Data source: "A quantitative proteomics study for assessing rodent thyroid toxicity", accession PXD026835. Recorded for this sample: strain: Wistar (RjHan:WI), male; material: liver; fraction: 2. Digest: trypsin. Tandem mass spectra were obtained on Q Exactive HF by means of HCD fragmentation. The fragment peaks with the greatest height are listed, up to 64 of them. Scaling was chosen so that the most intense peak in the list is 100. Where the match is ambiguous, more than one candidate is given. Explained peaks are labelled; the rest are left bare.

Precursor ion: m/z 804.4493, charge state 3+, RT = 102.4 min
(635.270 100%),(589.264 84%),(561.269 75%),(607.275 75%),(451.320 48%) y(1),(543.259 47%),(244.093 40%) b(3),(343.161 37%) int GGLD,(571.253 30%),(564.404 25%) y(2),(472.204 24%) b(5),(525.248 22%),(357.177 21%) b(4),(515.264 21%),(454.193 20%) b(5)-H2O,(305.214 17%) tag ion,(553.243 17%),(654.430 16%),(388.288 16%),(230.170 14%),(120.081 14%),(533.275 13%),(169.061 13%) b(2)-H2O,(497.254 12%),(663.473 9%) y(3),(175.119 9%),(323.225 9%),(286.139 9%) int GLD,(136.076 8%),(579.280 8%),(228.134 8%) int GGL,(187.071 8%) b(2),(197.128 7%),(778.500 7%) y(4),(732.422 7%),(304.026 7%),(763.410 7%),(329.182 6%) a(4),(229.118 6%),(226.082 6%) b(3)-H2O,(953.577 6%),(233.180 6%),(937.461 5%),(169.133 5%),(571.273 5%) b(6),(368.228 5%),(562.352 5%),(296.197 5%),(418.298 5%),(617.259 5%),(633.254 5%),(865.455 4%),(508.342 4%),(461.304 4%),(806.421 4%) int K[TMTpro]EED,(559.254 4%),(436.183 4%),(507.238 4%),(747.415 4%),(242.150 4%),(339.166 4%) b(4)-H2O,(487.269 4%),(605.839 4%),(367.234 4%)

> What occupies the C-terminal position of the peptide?
Lysine (K).

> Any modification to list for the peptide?
Reportable modification: yes; acetylation on the N-terminus, a TMTpro tag on K10 and a TMTpro tag on K16.

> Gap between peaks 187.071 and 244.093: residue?
The residue matching the gap of 57.022 is glycine (G), residue mass 57.021.

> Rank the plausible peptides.
1. [Acetyl]-SGGLDVLQMK[TMTpro]EEDVLK[TMTpro]: 99%